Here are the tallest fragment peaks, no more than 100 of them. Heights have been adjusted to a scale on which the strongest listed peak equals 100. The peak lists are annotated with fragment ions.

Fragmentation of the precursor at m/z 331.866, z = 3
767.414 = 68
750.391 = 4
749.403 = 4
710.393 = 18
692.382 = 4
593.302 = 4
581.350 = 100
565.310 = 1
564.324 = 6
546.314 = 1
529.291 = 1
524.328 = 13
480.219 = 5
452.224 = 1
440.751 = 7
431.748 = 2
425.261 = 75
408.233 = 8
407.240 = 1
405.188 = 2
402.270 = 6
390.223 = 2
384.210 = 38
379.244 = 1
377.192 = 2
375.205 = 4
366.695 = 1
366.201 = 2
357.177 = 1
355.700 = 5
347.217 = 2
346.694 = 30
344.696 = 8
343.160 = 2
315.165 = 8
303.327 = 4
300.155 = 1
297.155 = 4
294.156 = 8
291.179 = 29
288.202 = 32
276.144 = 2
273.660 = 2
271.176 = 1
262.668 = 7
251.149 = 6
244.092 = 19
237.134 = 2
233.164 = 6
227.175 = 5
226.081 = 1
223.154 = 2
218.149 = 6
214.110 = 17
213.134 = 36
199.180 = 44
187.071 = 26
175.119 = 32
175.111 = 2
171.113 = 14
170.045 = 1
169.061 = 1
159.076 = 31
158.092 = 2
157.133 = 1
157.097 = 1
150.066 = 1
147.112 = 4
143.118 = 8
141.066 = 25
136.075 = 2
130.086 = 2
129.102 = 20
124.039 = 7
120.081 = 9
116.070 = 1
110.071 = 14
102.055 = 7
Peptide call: no confident match
Measured neutral mass: 992.576 Da

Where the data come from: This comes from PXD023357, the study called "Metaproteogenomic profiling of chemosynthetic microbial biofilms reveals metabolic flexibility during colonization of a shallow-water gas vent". Sample details: organism: microbial mat metagenome (Epsilon- and Gammaproteobacteria); material: filamentous microbial biofilm; setting: shallow-water marine gas vent, about 3 m depth; extract: total protein, Laemmli buffer and urea, in-gel trypsin digest; method: label-free nanoLC-MS/MS, C18, Q Exactive HF, data-dependent acquisition. Protease for the digest: trypsin.